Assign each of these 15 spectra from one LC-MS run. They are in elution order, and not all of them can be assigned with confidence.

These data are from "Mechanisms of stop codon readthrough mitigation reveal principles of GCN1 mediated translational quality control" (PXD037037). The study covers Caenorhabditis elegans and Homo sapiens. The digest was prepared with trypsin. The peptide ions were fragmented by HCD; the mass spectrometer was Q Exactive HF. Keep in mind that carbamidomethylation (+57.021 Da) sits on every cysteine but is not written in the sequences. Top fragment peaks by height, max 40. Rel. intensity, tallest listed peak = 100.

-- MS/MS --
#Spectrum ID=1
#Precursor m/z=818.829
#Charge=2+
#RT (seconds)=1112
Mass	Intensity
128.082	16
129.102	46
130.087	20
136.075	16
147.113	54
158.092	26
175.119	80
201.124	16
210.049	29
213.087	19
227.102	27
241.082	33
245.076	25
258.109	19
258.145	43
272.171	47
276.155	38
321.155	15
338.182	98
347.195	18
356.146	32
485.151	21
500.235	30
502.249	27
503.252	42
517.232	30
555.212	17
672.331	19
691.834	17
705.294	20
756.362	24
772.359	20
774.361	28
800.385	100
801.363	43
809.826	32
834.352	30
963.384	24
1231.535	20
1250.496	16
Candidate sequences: {"QEEDATEEDENAEK": "99%"}
Modified residues: none | Intensity explained: 34% | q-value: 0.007 | Residues the ladder does not order: Q1-E2, D4-T6, D9-N11
Peak identities: 129.102 y1-H2O; 130.087 y1-NH3; 147.113 y1; 241.082 b2-NH3; 258.109 b2; 258.145 y2-H2O; 276.155 y2; 347.195 y3; 485.151 b4-NH3; 555.212 b5-H2O; 705.294 y6; 809.826 precursor-H2O^2+; 834.352 y7; 963.384 y8; 1250.496 y11

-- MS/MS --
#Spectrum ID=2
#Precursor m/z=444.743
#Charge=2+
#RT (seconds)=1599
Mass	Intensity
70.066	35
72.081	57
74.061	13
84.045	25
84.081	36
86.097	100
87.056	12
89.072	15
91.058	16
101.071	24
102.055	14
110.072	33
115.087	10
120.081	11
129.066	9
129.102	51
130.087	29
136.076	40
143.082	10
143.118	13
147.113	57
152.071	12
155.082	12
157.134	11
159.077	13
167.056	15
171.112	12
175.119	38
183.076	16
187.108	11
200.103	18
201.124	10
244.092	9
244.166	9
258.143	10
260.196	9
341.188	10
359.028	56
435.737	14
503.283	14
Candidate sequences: {"QSAVENLK": "50%"}
Peak identities: 72.081 immonium V; 84.045 immonium E-H2O; 84.081 immonium K-NH3; 86.097 immonium L/I; 87.056 immonium N; 101.071 a1; 102.055 immonium E; 129.102 y1-H2O; 130.087 y1-NH3; 147.113 y1; 258.143 SAV internal; 260.196 y2; 435.737 precursor-H2O^2+; 503.283 y4

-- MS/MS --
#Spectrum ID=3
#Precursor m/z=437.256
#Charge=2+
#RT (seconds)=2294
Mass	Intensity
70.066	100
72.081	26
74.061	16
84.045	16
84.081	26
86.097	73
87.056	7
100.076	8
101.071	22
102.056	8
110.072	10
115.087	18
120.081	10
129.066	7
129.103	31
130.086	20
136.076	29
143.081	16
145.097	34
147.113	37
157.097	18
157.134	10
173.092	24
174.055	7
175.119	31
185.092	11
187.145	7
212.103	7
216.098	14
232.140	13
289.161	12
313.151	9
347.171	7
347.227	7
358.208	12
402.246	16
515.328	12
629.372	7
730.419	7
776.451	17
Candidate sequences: {"AATNLINR picked at isotope +1": "90%"}
Modified residues: none | Intensity explained: 28% | Residues the ladder does not order: none
Peak identities: 74.061 immonium T; 86.097 immonium L/I; 87.056 immonium N; 115.087 a2; 143.081 b2; 175.119 y1; 289.161 y2; 402.246 y3; 515.328 y4; 629.372 y5; 730.419 y6

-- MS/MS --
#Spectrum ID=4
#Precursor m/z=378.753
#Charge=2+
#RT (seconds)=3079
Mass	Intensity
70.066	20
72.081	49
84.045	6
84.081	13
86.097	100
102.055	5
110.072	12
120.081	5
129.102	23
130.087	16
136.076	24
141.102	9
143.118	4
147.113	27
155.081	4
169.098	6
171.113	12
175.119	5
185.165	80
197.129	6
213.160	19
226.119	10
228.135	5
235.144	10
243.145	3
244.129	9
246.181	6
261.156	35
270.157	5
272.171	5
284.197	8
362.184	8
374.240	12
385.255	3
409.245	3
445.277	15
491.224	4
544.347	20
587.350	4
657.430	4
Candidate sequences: {"VIVAINK": "98%"}
Modified residues: none | Intensity explained: 74% | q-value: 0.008 | Residues the ladder does not order: none
Peak identities: 72.081 immonium V; 84.081 immonium K-NH3; 86.097 immonium L/I; 129.102 y1-H2O; 130.087 y1-NH3; 143.118 VA-CO internal; 147.113 y1; 171.113 VA internal; 185.165 a2; 213.160 b2; 228.135 IN internal; 243.145 y2-H2O; 244.129 y2-NH3; 261.156 y2; 284.197 IVA internal; 374.240 y3; 445.277 y4; 544.347 y5; 657.430 y6

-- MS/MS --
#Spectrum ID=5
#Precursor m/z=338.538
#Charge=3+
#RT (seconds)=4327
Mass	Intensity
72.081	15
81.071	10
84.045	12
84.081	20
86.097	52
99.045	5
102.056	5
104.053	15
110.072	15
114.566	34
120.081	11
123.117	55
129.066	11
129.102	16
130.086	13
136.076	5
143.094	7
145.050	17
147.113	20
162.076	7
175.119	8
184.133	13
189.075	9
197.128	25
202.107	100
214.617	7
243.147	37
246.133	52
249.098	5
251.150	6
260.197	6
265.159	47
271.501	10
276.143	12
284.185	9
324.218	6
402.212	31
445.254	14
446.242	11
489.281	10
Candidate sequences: unassigned

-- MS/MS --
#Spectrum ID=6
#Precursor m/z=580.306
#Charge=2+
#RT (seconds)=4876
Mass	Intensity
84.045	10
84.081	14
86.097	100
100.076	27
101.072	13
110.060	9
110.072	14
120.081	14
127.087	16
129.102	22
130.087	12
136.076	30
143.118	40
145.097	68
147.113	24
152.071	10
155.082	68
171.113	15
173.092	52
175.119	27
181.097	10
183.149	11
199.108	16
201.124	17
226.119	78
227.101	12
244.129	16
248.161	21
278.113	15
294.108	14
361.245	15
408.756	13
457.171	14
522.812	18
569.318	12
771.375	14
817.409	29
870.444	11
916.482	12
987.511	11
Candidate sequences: not identified

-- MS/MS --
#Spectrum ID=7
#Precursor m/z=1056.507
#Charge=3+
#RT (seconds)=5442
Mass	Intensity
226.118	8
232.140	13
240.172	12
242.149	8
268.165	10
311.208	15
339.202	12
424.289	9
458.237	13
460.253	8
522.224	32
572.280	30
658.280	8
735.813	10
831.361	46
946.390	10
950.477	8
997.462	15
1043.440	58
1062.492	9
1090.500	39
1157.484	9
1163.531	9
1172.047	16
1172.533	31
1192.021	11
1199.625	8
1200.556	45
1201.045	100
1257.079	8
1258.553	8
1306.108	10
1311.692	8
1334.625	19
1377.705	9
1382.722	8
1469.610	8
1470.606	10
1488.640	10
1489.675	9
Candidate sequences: unidentified

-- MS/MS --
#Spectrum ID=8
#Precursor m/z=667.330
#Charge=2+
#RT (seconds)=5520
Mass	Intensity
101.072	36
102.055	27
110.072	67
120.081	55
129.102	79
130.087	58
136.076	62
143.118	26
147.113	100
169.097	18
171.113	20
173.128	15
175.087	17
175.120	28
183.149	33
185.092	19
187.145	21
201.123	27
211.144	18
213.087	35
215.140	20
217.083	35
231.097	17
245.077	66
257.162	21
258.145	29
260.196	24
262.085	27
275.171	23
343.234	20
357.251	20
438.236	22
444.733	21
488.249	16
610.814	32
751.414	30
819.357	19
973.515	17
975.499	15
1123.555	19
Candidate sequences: {"M(+15.99)NVGNWVLEQK": "50%", "DELSHFESQLK picked at isotope +1": "25%"}
The evidence is split between these peptides.
Peak identities under the best match: 101.072 immonium Q; 102.055 immonium E; 129.102 y1-H2O; 130.087 y1-NH3; 147.113 y1; 257.162 y2-H2O; 258.145 y2-NH3; 262.085 b2; 275.171 y2; 973.515 y8; 1123.555 b10-CH4SO

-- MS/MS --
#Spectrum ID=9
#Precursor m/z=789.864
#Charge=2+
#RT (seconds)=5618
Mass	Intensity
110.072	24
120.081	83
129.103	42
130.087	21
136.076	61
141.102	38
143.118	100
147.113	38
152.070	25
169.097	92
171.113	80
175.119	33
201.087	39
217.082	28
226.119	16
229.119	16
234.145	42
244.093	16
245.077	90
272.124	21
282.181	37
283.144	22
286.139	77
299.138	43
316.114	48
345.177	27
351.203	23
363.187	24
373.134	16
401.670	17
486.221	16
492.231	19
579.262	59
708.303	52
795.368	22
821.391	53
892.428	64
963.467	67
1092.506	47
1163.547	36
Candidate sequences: no confident match
Several fragments fit a peptide of similar m/z: GLDEAEAALESEESK [z=2] - 147.113 y1; 171.113 b2; 234.145 y2; 286.139 b3; 363.187 y3; 486.221 b5; 492.231 y4; 579.262 y5; 708.303 y6; 821.391 y7; 892.428 y8; 963.467 y9; 1092.506 y10; 1163.547 y11

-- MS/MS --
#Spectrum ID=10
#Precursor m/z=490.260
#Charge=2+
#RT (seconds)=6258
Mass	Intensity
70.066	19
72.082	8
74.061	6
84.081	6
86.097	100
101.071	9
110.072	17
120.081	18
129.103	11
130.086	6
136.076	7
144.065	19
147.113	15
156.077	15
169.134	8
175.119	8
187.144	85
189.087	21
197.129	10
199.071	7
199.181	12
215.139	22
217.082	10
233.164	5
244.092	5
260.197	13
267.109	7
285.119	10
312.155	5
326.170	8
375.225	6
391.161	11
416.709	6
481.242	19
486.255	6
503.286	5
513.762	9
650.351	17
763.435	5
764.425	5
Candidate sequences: {"DTLFQDLK": "95%"}
Modified residues: none | Intensity explained: 68% | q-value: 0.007 | Residues the ladder does not order: D1-T2
Peak identities: 74.061 immonium T; 84.081 immonium K-NH3; 86.097 immonium L/I; 101.071 immonium Q; 120.081 immonium F; 129.103 y1-H2O; 130.086 y1-NH3; 147.113 y1; 187.144 TL-CO internal; 189.087 a2; 197.129 TL-H2O internal; 199.071 b2-H2O; 215.139 TL internal; 217.082 b2; 244.092 QD internal; 260.197 y2; 312.155 b3-H2O; 375.225 y3; 391.161 FQD internal; 486.255 y4-NH3; 503.286 y4; 650.351 y5; 763.435 y6

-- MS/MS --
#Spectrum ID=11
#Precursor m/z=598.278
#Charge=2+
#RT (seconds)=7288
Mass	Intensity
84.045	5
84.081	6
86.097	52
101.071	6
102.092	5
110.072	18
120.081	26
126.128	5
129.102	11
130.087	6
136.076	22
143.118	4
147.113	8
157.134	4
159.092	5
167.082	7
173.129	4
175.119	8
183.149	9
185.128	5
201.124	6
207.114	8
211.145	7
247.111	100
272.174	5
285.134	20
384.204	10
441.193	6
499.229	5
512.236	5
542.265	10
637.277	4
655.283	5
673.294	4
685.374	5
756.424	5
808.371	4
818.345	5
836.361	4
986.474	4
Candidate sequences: none found

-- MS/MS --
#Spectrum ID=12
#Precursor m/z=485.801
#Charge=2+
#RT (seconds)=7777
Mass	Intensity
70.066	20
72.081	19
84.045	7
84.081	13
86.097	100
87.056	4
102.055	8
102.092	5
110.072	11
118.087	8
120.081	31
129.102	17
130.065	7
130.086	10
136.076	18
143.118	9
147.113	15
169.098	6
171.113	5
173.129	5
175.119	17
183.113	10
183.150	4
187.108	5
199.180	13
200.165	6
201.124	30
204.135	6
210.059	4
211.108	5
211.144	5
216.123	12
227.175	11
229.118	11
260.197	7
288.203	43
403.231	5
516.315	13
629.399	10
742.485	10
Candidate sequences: {"EVLILDLR": "95%"}
Modified residues: none | Intensity explained: 55% | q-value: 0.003 | Residues the ladder does not order: E1-V2
Peak identities: 72.081 immonium V; 84.045 immonium E-H2O; 86.097 immonium L/I; 102.055 a1; 175.119 y1; 199.180 LI-CO internal; 201.124 a2; 211.108 b2-H2O; 227.175 LI internal; 229.118 b2; 288.203 y2; 403.231 y3; 516.315 y4; 629.399 y5; 742.485 y6

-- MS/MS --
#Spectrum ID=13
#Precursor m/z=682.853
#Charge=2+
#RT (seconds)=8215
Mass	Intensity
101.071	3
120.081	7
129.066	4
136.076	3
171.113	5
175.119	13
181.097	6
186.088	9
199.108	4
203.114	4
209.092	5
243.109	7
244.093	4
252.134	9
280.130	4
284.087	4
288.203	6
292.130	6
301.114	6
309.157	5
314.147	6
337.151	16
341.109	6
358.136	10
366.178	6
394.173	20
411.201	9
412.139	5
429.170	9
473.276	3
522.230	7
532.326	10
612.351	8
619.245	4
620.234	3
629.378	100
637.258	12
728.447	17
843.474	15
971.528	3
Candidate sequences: no reliable match

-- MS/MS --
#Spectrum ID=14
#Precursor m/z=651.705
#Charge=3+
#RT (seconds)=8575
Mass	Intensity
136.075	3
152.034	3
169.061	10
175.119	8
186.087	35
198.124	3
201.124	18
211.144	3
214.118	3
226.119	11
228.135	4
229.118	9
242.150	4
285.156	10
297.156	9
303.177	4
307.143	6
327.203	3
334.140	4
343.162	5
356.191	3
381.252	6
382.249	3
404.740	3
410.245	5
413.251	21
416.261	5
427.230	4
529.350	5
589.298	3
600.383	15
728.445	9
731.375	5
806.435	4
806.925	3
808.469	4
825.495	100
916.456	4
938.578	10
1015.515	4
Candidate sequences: none found

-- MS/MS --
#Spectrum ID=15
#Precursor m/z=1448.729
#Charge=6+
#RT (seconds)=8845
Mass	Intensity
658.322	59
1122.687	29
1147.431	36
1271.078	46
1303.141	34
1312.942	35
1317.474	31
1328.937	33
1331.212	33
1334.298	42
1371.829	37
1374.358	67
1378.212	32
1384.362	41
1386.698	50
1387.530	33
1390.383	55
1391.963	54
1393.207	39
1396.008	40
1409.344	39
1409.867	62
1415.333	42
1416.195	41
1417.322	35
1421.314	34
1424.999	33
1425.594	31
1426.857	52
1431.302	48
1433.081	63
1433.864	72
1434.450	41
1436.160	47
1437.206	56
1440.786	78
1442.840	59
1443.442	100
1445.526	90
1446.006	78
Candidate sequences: no confident match